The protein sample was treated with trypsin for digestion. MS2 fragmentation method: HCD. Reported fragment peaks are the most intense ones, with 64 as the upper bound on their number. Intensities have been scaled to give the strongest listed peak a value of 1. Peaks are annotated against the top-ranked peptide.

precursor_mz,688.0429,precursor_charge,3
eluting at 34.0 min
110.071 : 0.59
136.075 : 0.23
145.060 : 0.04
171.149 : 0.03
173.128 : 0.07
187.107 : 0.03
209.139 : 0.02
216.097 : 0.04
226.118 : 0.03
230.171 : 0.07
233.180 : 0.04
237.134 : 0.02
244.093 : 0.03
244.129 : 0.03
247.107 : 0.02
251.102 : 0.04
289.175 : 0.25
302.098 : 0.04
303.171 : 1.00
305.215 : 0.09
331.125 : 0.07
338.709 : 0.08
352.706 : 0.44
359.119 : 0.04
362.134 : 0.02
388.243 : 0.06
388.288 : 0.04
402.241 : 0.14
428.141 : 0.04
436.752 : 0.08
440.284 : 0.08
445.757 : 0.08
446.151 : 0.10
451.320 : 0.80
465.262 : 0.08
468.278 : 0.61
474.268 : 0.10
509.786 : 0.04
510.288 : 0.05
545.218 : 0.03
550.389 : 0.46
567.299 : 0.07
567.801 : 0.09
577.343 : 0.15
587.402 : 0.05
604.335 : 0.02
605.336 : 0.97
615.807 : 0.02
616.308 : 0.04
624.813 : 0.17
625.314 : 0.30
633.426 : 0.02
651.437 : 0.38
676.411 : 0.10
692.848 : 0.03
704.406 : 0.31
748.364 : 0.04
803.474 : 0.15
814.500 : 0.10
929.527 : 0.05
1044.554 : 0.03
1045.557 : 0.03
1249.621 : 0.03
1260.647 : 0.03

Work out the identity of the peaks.
451.32 is y1 +K[+304.2071], 550.39 is y2 +V, 651.44 is y3 +T, 814.50 is y4 +Y, 929.53 is y5 +D, 465.26 is y5 2+, 1044.55 is y6 +D, 468.28 is b1 +[+304.2071]-Y, 605.34 is b2 +H, 303.17 is b2 2+, 704.41 is b3 +V, 352.71 is b3 2+, 803.47 is b4 +V, 402.24 is b4 2+, 445.76 is b5 2+ +S, 474.27 is b6 2+ +G, 509.79 is b7 2+ +A, 567.30 is b8 2+ +D, 624.81 is b9 2+ +D, 633.43 is y3-H2O, 436.75 is b5-H2O 2+, 615.81 is b9-H2O 2+, 440.28 is a1, 577.34 is a2, 676.41 is a3, 145.06 is int. SG, 187.11 is int. VS, 209.14 is int. HV-CO, 216.10 is int. SGA, 226.12 is int. VSG-H2O, 237.13 is int. HV, 244.09 is int. GAD, 244.13 is int. VSG, 302.10 is int. ADD, 331.13 is int. SGAD, 359.12 is int. GADD, 110.07 is immonium H, 136.08 is immonium Y, 305.22 is tag ion, 510.29 is b7 2+ isotope, 567.80 is b8 2+ isotope, 1045.56 is y6 isotope

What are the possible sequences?
1. [+304.2071]-YHVVSGADDYTVK[+304.2071] - 99%

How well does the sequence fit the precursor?
From the calculated m/z, 688.0415, an error of +2.0 ppm follows.